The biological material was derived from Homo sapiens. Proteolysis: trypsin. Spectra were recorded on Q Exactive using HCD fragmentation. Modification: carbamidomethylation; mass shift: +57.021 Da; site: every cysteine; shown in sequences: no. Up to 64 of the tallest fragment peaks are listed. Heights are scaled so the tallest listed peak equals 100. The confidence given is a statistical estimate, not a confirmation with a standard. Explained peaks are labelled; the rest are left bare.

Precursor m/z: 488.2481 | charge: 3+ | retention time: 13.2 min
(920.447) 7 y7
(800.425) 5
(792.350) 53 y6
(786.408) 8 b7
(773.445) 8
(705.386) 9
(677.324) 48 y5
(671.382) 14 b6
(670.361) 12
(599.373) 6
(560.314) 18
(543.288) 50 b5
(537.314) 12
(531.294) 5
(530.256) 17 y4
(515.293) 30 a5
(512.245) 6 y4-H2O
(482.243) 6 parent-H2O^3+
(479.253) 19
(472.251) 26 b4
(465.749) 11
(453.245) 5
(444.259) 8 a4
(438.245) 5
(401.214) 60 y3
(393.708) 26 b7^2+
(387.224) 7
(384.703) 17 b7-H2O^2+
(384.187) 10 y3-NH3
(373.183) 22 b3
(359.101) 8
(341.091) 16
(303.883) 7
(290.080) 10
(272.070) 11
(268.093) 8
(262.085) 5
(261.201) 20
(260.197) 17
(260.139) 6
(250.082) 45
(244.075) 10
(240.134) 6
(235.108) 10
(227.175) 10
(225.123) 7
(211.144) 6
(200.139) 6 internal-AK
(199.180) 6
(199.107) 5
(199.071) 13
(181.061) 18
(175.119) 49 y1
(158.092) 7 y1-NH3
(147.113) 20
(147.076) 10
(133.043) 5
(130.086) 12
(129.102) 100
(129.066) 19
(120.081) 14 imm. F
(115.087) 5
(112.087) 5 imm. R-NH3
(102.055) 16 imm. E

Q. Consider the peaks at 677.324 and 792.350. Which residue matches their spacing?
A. gap=115.026; residue=aspartate (D); residue mass=115.027

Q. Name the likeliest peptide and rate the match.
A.
- RSEVAKDFEPER: almost certain, 99%

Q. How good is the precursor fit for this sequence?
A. Theoretical m/z 488.2477; mass error +0.9 ppm.